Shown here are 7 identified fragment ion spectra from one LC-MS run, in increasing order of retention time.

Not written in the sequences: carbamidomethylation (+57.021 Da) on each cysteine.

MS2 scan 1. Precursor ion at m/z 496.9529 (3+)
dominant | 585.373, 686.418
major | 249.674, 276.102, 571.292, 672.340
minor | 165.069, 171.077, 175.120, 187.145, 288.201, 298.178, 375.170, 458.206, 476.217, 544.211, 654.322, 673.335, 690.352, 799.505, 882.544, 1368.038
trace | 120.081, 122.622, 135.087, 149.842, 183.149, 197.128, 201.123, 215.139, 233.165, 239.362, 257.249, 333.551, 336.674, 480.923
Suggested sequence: M[Oxidation]QVTITLTSPIIR
Est. probability: 99%
Fragment matches:
175.120  y1
288.201  y2
249.674  y4 2+
585.373  y5
686.418  y6
799.505  y7
276.102  b2
375.170  b3
476.217  b4
690.352  b6
882.544  y8-H2O
458.206  b4-H2O
571.292  b5-H2O
672.340  b6-H2O
187.145  int TI-CO
197.128  int TI-H2O
201.123  int VT
215.139  int TI
298.178  int SPI

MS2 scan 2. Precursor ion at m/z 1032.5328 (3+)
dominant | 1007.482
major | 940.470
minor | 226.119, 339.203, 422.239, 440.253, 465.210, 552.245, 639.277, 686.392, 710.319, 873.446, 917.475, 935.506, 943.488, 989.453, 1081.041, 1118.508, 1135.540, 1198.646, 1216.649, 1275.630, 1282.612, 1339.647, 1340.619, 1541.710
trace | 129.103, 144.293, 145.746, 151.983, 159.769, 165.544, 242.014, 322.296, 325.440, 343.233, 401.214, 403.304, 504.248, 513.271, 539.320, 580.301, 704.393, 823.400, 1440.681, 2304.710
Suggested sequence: ISAVFSVSGSPLAPQLTTGFQPSLASSGM[Oxidation]NK
Est. probability: 90%
Fragment matches:
465.210  y4
552.245  y5
639.277  y6
710.319  y7
823.400  y8
1007.482  y10
504.248  y10 2+
1135.540  y11
1282.612  y12
1339.647  y13
1440.681  y14
1541.710  y15
940.470  y18 2+
1081.041  y21 2+
704.393  b7
1216.649  b13
129.103  y1-H2O
401.214  y4-CH4SO
943.488  y10-CH4SO
989.453  y10-H2O
1118.508  y11-NH3
1275.630  y13-CH4SO
686.392  b7-H2O
917.475  b10-H2O
1198.646  b13-H2O
226.119  int PQ
339.203  int PQL
440.253  int PQLT

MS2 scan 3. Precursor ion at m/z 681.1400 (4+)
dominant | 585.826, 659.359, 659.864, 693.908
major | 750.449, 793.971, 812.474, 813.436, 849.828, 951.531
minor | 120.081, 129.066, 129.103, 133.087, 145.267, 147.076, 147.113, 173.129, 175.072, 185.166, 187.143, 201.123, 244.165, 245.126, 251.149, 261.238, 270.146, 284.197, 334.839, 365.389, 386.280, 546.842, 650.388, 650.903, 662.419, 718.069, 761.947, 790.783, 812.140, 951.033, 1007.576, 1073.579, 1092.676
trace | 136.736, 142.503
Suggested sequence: SSLAVLHLENASLSGRPLM[Oxidation]LLATALK
Est. probability: 90%
Fragment matches:
147.113  y1
650.388  y12 2+
693.908  y13 2+
750.449  y14 2+
793.971  y15 2+
951.033  y18 2+
1007.576  y19 2+
812.140  y23 3+
849.828  y24 3+
175.072  b2
129.103  y1-H2O
270.146  b3-H2O
659.359  b13-H2O 2+
659.864  b13-NH3 2+
147.076  a2
173.129  int SL-CO
201.123  int SL
251.149  int LH
284.197  int LAV
951.531  y18 2+ isotope

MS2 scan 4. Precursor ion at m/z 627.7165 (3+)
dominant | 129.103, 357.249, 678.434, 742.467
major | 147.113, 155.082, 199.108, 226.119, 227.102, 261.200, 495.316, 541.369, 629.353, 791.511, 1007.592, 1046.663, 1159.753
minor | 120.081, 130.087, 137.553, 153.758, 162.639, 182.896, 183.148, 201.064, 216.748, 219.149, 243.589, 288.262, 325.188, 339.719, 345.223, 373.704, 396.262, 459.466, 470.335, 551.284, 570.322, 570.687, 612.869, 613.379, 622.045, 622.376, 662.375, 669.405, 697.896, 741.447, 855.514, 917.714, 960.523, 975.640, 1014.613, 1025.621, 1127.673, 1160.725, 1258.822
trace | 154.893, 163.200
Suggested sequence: [Carbamyl]-KPEPQVLAALLHALPLK
Est. probability: 99%
Fragment matches:
147.113  y1
357.249  y3
470.335  y4
541.369  y5
678.434  y6
339.719  y6 2+
791.511  y7
396.262  y7 2+
975.640  y9
1046.663  y10
1159.753  y11
1258.822  y12
742.467  y14 2+
495.316  y14 3+
855.514  y16 2+
129.103  y1-H2O
130.087  y1-NH3
960.523  b9-NH3
662.375  b12-NH3 2+
697.896  b13-NH3 2+
622.045  p-NH3 3+
199.108  int PE-CO
226.119  int PQ
227.102  int PE
325.188  int PQV
551.284  int PEPQV
622.376  p-NH3 3+ isotope

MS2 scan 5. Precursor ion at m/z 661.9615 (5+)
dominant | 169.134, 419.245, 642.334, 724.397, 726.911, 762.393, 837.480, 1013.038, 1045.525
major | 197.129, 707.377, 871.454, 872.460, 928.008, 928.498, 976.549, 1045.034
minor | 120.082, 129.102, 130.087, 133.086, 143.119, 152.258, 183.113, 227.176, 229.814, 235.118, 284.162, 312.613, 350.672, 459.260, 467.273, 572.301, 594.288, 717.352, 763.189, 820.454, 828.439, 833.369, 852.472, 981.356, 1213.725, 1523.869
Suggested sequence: GPVTNAAILLAPVSM[Oxidation]LSSDFRPSLPLPHFNK
Est. probability: 90%
Fragment matches:
642.334  y5
852.472  y7
726.911  y12 2+
871.454  y15 2+
928.008  y16 2+
1045.034  y18 2+
762.393  y20 3+
724.397  b8
837.480  b9
129.102  y1-H2O
130.087  y1-NH3
594.288  b7-NH3
707.377  b8-NH3
820.454  b9-NH3
169.134  int PV-CO
197.129  int PV
227.176  int IL
235.118  int PH
284.162  int PVS
120.082  imm(F)

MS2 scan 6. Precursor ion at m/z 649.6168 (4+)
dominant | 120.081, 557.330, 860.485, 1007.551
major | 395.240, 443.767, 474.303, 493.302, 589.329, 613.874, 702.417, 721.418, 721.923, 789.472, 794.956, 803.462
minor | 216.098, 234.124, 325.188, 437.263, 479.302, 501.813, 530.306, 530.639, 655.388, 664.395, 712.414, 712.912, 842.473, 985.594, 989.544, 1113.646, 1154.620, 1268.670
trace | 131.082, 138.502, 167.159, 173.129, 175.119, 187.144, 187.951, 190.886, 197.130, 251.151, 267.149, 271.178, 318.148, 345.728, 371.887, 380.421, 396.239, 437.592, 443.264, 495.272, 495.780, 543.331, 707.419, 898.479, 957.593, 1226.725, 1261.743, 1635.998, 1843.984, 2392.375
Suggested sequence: HLRPTLAPVQLTNFFGTLDSVLR
Est. probability: 99%
Fragment matches:
175.119  y1
474.303  y4
589.329  y5
702.417  y6
803.462  y7
860.485  y8
1007.551  y9
1154.620  y10
1268.670  y11
251.151  b2
789.472  b7
395.240  b7 2+
443.767  b8 2+
985.594  b9
493.302  b9 2+
1113.646  b10
557.330  b10 2+
371.887  b10 3+
1226.725  b11
613.874  b11 2+
664.395  b12 2+
443.264  b12 3+
721.418  b13 2+
794.956  b14 2+
530.306  b14 3+
271.178  y2-NH3
842.473  y8-H2O
989.544  y9-H2O
495.272  y9-H2O 2+
655.388  b12-H2O 2+
712.414  b13-H2O 2+
712.912  b13-NH3 2+
957.593  a9
197.130  int PV
216.098  int TN
325.188  int PVQ
120.081  imm(F)
721.923  b13 2+ isotope

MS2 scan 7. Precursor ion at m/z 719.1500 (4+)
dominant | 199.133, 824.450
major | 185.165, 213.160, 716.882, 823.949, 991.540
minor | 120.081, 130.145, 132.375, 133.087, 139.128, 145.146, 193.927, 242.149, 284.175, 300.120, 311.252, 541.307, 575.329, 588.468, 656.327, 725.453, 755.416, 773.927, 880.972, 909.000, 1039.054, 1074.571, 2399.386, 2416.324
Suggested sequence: IVLATNIAETSITINDIVHVVDSGLHK with an M+1 precursor
Est. probability: 90%
Fragment matches:
284.175  y2
199.133  y3 2+
541.307  y5
656.327  y6
755.416  y7
991.540  y9
716.882  y13 2+
823.949  y15 2+
1039.054  y19 2+
1074.571  y20 2+
213.160  b2
725.453  b7
185.165  a2
824.450  y15 2+ isotope

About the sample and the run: organism=Homo sapiens. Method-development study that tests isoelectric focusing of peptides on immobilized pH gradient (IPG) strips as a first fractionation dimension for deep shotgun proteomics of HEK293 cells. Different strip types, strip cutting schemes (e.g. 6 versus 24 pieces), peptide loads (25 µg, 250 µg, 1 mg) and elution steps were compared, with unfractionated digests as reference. Sample details: run type: fraction series; strain: HEK293; material: cells; dose: 250 µg peptide; fraction: 06. Protease used: trypsin. MS2 fragmentation method: HCD.